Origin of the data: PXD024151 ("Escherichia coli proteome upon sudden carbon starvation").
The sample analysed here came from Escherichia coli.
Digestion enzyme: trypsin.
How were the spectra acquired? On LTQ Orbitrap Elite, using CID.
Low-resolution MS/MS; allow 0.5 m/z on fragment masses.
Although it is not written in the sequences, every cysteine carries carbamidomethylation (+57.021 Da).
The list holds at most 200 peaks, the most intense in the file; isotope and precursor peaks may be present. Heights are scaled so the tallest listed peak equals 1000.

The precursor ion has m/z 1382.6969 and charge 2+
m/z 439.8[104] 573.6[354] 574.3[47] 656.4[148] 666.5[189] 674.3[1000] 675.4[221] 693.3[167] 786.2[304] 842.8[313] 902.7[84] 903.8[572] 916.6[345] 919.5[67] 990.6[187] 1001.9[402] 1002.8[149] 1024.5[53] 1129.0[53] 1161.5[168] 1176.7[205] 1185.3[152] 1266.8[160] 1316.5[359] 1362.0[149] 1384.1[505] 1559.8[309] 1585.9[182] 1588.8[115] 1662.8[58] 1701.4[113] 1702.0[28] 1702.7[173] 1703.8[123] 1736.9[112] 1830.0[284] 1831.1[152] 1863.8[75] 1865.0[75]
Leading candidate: MTLEQALEFIDDDELVEVTPTSIR (90%)
Modifications: none | Bonds covered: 7 of 23 | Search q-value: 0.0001 | Protein match: Large ribosomal subunit assembly factor BipA (bipA, P0A3B3) | Position in protein: 563-586 | Species: Escherichia coli | Precursor neutral mass: 2763.379 Da
Fragment annotation: y5 = 573.6, y8 = 902.7, y9 = 1001.9, y14 = 1588.8, y15 = 1702.0, y22++ = 1266.8, b8 = 916.6, b10 = 1176.7, y14-H2O++ = 786.2, y15-H2O++ = 842.8, b6-H2O = 656.4, b6 or y6 = 674.3, y9 iso1 = 1002.8